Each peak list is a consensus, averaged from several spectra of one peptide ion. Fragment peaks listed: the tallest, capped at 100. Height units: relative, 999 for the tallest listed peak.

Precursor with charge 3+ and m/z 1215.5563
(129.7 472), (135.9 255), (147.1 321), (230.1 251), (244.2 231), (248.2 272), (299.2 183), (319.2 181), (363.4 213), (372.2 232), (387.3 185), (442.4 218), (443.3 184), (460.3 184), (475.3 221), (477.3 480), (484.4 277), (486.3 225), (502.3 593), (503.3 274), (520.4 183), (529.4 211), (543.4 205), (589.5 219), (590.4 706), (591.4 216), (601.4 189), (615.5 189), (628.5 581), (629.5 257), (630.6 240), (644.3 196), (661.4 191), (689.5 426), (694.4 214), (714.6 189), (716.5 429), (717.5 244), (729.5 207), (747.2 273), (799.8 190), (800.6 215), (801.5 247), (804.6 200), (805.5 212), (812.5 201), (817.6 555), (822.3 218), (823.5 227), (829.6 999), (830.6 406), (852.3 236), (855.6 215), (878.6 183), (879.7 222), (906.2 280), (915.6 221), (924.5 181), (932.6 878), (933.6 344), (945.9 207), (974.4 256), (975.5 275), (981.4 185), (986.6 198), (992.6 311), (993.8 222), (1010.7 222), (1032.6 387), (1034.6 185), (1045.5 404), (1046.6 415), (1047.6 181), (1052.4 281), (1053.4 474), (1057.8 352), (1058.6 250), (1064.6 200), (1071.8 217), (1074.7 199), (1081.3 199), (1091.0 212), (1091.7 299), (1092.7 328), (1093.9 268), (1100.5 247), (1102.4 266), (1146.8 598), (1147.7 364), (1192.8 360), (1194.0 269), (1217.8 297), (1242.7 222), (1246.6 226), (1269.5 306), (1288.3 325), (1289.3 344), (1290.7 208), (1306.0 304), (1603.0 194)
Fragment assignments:
ion	m/z
b7	829.6
y8	932.6
y5	590.4
y10	1146.8
b4-H2O	502.3
y7	817.6
y4	477.3
b6	716.5
y6	689.5
b7 iso1	830.6
y9	1045.5
y10 iso1	1147.7
b10	1192.8
y8 iso1	933.6
y1	147.1
b9	1091.7
y11	1217.8
b13^2+	747.2
y2	248.2
b10 iso1	1194.0
b6 iso1	717.5
y8-NH3	915.6
y5 iso1	591.4
y3	363.4
b14^2+ or b7-NH3	812.5
b9-NH3	1074.7
b11^2+	661.4
y4-NH3	460.3
b4	520.4
Best match: KYNNPVIYVTENGMDDEDDQSATIDQVLNDTK
Conf.: confident, 99%
PTMs: none
Monoisotopic mass: 3643.6472 Da
Intensity explained: 39%
Cleavages seen: 18 of 31

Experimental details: Sample source (organism): Zea mays. Acquired with HCD fragmentation. Fragments were measured at unit resolution, so match them within 0.5 m/z.